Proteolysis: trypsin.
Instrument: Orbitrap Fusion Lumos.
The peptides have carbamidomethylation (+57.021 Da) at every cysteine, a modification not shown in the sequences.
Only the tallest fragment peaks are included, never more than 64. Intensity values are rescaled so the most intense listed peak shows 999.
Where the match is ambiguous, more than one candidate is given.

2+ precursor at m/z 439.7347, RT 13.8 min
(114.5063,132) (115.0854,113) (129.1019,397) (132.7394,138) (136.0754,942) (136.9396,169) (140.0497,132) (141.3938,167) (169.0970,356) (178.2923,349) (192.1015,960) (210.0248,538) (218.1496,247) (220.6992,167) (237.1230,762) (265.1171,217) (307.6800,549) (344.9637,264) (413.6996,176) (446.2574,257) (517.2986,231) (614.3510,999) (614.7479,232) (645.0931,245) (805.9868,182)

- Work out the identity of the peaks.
  129.1019 -> y(1)-18, 136.0754 -> immonium Y, 169.0970 -> int PA, 218.1496 -> y(2), 237.1230 -> a(2), 265.1171 -> b(2), 307.6800 -> y(6)^2+, 446.2574 -> y(4), 517.2986 -> y(5), 614.3510 -> y(6)

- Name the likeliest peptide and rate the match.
  YTPAVEAK (0.95)

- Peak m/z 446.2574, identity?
  You are looking at y(4) at m/z 446.2574, which corresponds to the last 4 residues (VEAK), charge 1+.

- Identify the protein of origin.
  Lamina associated polypeptide 2 (tmpo.S, Q9YGK9), residues 455 to 462; it is shared, with other genes numbering 1.